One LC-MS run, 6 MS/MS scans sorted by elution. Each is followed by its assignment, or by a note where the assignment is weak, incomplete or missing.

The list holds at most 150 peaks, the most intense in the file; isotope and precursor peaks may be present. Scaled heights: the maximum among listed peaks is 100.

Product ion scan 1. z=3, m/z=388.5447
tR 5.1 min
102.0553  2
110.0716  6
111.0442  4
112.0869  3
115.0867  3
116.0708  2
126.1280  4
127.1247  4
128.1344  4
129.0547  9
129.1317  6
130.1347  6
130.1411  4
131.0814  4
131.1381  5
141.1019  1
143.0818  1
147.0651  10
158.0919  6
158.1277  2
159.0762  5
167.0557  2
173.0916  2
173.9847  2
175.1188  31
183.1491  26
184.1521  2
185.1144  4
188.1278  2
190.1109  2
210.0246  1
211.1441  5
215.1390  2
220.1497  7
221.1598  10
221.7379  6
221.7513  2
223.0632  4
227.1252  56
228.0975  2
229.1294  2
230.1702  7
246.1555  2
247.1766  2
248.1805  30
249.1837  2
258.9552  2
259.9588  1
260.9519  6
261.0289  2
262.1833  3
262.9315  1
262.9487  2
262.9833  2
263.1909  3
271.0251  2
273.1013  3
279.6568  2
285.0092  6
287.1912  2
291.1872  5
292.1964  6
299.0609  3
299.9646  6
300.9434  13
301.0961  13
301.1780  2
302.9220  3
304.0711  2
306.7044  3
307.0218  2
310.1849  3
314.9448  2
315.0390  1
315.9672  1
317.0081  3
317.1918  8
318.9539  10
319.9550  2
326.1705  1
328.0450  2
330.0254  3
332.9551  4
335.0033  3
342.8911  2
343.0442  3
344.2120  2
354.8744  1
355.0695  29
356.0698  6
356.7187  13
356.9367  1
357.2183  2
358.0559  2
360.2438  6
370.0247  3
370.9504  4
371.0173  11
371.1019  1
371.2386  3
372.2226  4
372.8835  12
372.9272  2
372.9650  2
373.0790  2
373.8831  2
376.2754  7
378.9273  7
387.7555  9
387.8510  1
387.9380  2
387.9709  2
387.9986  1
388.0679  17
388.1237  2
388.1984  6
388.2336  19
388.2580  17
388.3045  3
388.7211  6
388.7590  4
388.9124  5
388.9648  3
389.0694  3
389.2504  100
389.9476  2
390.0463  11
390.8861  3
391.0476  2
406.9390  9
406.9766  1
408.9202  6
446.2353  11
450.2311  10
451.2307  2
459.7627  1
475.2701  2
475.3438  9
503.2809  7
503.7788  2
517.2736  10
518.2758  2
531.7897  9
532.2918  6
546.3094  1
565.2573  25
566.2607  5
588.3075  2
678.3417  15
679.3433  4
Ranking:
- (+229.16)-TGSTAAEAAR, probability 0.85
- something else, probability 0.15
Fragment ions: 102.06 imm(E), 112.09 imm(R-17), 126.13 reporter, 127.12 reporter, 128.13 reporter, 129.13 reporter, 130.13 reporter, 130.14 reporter, 131.14 reporter, 158.09 y1-17, 175.12 y1, 229.13 y2-17, 230.17 whole tag, 246.16 y2, 317.19 y3, 360.24 a2, 446.24 y4, 475.27 b3, 517.27 y5, 518.28 y5 iso1, 588.31 y6

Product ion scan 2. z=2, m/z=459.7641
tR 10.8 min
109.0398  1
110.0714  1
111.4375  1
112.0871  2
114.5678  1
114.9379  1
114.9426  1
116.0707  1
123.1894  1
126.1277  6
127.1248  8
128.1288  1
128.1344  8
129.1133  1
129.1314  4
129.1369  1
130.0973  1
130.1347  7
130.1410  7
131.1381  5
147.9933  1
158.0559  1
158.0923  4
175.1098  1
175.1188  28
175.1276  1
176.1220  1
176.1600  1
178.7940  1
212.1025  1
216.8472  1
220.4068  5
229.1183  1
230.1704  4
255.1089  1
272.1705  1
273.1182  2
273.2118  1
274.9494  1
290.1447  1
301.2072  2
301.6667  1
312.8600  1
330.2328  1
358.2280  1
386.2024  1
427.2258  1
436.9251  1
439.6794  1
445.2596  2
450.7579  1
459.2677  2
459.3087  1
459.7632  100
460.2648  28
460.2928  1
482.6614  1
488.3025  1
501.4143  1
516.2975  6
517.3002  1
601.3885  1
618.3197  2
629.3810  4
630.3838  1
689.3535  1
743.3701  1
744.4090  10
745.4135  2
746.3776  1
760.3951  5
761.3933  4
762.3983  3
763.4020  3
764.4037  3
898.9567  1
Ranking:
- (+229.16)-AGSALDR, probability 0.85
- something else, probability 0.15
Fragment ions: 112.09 imm(R-17), 126.13 reporter, 127.12 reporter, 128.13 reporter, 128.13 reporter, 129.11 imm(R), 129.13 reporter, 129.14 reporter, 130.13 reporter, 130.14 reporter, 131.14 reporter, 158.09 y1-17, 175.12 y1, 176.12 y1 iso1, 229.12 int LD, 230.17 whole tag, 273.12 y2-17, 273.21 a1, 290.14 y2, 301.21 b1, 330.23 a2, 358.23 b2, 386.20 y3-17, 445.26 b3, 450.76 parent-18^2+, 459.76 parent^2+, 460.26 parent^2+ iso1, 488.30 a4, 516.30 b4, 517.30 b4 iso1, 601.39 a5, 618.32 y6, 629.38 b5, 630.38 b5 iso1, 744.41 b6, 745.41 b6 iso1

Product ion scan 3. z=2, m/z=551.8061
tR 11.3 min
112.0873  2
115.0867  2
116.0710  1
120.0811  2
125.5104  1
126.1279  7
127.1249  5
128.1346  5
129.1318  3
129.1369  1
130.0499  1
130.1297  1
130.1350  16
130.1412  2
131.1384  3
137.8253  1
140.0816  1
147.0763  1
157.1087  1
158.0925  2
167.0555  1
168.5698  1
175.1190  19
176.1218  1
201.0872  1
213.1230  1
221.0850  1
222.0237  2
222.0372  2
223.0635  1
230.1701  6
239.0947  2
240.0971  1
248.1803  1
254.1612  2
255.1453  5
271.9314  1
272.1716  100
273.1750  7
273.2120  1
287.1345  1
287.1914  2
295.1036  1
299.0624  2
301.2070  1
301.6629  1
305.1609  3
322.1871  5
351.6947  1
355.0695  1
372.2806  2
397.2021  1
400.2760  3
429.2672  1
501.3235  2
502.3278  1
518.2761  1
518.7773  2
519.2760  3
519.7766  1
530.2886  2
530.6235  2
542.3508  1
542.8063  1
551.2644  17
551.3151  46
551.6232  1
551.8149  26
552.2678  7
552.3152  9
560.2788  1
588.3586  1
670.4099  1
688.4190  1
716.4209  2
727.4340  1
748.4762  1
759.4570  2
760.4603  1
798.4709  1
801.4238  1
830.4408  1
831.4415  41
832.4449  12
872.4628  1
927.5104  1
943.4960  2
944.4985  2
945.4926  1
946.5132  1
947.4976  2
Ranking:
- (+229.16)-GITSQDPR, probability 0.80
- something else, probability 0.20
Fragment ions: 112.09 imm(R-17), 126.13 reporter, 127.12 reporter, 128.13 reporter, 129.13 reporter, 129.14 reporter, 130.13 reporter, 130.14 reporter, 130.14 reporter, 131.14 reporter, 157.11 y1-18, 158.09 y1-17, 175.12 y1, 176.12 y1 iso1, 230.17 whole tag, 254.16 y2-18, 255.15 y2-17, 272.17 y2, 273.18 y2 iso1, 287.19 b1, 372.28 a2, 400.28 b2, 501.32 b3, 502.33 b3 iso1, 542.81 parent-18^2+, 588.36 b4, 688.42 a5, 716.42 b5, 831.44 b6, 832.44 b6 iso1

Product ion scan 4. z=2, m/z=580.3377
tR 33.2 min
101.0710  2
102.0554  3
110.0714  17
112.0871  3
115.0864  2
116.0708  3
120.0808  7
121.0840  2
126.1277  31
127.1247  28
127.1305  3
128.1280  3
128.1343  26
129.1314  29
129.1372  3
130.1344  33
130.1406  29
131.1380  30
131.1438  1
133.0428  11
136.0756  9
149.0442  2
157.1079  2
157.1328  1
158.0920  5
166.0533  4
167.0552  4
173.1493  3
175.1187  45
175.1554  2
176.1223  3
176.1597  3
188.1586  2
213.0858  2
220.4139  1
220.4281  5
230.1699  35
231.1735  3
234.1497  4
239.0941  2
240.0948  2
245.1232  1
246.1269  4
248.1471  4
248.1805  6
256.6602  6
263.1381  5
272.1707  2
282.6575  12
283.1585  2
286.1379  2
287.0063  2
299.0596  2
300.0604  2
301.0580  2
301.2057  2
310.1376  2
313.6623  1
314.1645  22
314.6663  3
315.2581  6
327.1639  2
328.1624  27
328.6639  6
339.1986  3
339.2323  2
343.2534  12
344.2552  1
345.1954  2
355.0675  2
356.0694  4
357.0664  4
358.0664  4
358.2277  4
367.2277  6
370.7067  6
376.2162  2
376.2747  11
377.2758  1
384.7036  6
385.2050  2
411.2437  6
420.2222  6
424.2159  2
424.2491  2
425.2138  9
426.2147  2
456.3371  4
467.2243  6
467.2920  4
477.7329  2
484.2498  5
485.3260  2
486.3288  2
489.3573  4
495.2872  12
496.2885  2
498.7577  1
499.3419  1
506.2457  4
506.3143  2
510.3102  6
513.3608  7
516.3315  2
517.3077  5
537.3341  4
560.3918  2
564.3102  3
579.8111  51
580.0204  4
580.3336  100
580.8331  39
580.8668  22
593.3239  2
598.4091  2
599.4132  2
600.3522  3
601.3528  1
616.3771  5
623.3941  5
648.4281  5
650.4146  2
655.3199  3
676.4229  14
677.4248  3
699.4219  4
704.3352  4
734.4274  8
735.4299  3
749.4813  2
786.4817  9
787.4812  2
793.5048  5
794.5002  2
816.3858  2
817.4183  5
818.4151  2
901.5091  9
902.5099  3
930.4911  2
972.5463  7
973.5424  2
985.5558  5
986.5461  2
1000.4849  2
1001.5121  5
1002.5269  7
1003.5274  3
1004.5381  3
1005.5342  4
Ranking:
- (+229.16)-LLGYPPDR, probability 0.50
- something else, probability 0.50
Fragment ions: 112.09 imm(R-17), 126.13 reporter, 127.12 reporter, 127.13 reporter, 128.13 reporter, 128.13 reporter, 129.13 reporter, 129.14 reporter, 130.13 reporter, 130.14 reporter, 131.14 reporter, 131.14 reporter, 136.08 imm(Y), 157.11 y1-18, 158.09 y1-17, 175.12 y1, 176.12 y1 iso1, 230.17 whole tag, 231.17 whole tag iso1, 310.14 int PPD, 315.26 a1, 343.25 b1, 344.26 b1 iso1, 456.34 b2, 467.22 y4-17, 484.25 y4, 513.36 b3, 580.33 parent^2+, 580.83 parent^2+ iso1, 648.43 a4, 676.42 b4, 677.42 b4 iso1, 704.34 y6, 817.42 y7, 818.42 y7 iso1, 985.56 b7

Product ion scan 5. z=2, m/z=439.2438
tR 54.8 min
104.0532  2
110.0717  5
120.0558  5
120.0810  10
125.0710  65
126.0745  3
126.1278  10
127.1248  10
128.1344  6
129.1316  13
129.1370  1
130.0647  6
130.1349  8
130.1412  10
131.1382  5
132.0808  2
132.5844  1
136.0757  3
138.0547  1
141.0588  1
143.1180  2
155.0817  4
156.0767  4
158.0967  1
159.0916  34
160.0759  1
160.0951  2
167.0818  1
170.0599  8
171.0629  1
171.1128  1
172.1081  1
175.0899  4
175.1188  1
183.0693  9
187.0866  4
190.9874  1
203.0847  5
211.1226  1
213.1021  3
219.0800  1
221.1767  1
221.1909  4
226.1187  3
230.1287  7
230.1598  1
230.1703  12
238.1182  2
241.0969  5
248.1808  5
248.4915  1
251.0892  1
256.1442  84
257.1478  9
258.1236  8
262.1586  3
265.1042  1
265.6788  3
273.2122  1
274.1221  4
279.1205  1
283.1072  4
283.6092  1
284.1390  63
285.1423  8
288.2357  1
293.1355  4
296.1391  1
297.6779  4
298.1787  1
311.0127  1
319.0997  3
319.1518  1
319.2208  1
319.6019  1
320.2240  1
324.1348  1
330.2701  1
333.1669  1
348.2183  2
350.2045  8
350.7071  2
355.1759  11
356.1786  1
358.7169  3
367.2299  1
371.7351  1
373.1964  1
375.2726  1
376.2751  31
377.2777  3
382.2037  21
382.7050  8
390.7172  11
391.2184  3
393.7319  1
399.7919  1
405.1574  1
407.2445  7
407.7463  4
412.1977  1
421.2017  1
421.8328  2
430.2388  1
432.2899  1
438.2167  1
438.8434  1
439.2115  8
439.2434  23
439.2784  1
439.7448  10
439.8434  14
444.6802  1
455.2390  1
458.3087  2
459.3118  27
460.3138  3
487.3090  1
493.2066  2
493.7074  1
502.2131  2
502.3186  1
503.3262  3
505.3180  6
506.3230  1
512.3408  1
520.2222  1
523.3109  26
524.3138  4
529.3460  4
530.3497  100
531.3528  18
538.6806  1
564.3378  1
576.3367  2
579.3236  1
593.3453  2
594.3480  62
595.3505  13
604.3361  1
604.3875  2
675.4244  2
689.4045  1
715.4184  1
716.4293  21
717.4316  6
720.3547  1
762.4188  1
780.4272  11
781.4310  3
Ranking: unidentified

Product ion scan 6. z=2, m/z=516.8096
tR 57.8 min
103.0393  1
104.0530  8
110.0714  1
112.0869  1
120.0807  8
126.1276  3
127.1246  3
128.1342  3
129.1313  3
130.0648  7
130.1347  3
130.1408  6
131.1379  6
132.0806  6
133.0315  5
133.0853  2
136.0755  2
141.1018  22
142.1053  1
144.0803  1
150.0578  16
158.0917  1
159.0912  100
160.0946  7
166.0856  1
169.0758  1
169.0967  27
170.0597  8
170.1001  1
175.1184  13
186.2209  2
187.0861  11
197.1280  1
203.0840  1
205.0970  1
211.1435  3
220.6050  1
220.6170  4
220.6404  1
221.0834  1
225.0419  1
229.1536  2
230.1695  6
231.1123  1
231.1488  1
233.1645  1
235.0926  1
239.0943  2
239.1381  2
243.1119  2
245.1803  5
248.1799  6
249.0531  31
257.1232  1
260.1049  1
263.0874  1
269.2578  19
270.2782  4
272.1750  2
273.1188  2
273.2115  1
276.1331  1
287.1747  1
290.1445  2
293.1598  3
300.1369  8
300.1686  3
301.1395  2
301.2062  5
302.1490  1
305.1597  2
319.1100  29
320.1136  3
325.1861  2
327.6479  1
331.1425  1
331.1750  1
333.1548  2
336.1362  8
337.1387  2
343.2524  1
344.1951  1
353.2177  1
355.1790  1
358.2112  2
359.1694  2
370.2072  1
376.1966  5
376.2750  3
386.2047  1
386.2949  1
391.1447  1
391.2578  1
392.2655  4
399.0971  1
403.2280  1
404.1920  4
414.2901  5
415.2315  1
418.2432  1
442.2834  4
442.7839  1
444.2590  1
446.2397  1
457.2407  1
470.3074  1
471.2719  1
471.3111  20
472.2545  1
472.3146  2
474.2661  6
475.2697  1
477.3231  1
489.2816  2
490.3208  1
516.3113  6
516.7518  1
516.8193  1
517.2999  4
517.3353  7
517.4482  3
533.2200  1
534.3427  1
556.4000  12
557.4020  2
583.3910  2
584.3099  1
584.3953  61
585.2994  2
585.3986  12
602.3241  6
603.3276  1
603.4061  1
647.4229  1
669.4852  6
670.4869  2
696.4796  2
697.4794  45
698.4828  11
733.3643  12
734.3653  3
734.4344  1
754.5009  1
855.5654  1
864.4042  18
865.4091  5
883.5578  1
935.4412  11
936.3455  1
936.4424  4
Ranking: unassigned

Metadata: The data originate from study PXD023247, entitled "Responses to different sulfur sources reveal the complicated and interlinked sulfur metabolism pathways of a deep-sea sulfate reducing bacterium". The sample comes from Oceanidesulfovibrio marinus. Recorded for this sample: run type: fraction series; strain: CS1; material: cells. Protease used: trypsin. For these measurements the instrument was Q Exactive Plus and fragmentation was done by HCD.